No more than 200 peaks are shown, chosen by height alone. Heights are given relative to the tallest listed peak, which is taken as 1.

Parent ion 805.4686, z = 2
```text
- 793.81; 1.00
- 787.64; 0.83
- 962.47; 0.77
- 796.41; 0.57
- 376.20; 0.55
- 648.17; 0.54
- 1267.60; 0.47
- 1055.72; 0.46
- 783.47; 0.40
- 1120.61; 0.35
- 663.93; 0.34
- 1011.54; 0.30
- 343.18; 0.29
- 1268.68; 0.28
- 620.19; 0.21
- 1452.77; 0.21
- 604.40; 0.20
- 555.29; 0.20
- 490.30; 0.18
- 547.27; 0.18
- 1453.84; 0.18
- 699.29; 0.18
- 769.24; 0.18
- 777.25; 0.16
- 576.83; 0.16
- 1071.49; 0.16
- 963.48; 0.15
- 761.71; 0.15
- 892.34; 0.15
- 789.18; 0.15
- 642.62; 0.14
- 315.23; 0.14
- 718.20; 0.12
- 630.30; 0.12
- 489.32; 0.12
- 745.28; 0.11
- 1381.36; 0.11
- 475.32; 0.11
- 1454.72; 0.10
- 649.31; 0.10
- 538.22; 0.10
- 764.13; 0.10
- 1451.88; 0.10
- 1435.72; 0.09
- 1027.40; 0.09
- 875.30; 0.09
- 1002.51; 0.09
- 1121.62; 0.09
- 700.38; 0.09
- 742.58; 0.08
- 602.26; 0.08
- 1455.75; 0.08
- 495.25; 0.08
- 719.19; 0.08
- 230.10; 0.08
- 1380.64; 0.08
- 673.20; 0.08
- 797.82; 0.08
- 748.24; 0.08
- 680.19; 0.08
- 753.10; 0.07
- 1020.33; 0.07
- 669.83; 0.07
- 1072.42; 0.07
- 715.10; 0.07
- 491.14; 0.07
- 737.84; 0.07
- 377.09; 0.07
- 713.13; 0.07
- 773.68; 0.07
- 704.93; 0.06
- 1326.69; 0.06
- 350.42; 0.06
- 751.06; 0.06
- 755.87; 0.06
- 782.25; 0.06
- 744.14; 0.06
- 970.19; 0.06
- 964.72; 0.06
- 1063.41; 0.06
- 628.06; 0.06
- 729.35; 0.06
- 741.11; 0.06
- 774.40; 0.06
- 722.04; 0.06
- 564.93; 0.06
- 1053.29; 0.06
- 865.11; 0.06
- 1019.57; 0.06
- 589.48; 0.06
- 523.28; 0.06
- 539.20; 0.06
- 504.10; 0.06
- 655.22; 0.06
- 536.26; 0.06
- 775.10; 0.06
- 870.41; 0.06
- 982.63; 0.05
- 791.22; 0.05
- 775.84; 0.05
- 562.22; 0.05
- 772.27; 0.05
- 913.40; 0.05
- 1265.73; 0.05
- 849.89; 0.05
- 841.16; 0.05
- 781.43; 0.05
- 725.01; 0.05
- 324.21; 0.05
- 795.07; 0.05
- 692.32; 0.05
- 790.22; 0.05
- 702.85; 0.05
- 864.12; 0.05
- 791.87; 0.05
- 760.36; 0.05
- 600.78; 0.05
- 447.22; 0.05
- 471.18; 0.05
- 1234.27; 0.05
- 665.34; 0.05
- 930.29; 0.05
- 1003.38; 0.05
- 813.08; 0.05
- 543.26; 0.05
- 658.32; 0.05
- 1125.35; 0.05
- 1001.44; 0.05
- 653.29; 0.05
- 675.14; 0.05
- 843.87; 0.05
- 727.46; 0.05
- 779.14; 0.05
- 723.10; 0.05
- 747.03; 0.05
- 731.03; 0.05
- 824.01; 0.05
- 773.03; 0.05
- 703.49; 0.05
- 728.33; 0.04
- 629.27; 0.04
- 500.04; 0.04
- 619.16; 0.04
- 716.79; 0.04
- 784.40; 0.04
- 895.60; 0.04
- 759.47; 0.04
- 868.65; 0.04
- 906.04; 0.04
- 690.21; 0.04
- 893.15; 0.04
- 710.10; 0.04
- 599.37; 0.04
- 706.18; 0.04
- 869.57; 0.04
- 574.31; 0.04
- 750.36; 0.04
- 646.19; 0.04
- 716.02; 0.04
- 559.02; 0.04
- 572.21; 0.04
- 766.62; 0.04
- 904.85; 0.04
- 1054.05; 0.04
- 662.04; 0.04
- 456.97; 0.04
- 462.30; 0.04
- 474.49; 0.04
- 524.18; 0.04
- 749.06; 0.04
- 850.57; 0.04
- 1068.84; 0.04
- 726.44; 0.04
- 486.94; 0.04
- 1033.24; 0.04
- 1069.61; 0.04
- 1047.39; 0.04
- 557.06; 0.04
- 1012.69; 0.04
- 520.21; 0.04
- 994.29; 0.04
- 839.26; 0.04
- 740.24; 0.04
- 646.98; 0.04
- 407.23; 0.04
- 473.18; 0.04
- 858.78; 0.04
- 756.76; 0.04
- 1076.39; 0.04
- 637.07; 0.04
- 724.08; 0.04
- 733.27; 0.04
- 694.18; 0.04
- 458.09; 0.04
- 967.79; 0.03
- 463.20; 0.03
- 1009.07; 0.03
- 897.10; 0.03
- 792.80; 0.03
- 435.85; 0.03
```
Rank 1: [TMT6plex]-LFGTPFYPLIGR (prob. 0.99)
Share of listed intensity explained: 26%; Bonds covered: 9 of 11; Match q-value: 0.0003; Protein match: Terminal uridylyltransferase 4 (TUT4, Q5TAX3); Protein positions: 1261-1272; Taxon: Homo sapiens; Order not fixed by the main ion series: P8-L9, I10-G11
Explained peaks:
* 555.29 = y5
* 962.47 = y8
* 1120.61 = y10
* 1267.60 = y11
* 343.18 = b1
* 490.30 = b2
* 547.27 = b3
* 648.17 = b4
* 745.28 = b5
* 892.34 = b6
* 1265.73 = b9
* 1435.72 = b11
* 538.22 = y5-17
* 630.30 = b4-18
* 727.46 = b5-18
* 315.23 = a1
* 462.30 = a2
* 796.41 = precursor-18^2
* 491.14 = b2+i
* 649.31 = b4+i
* 893.15 = b6+i
* 963.48 = y8+i
* 1121.62 = y10+i
* 1268.68 = y11+i

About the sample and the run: The specimen is from Homo sapiens. Sample details: material: cells (streptavidin-enriched proximity-labeled proteins); genotype: doxycycline-inducible AT1R-APEX overexpression; extract: biotin-streptavidin enrichment; method: TMT multiplexed labeling, Orbitrap. Protein cleavage by trypsin. Fragmentation was done with CID. Fragment m/z values are accurate only to about 0.5.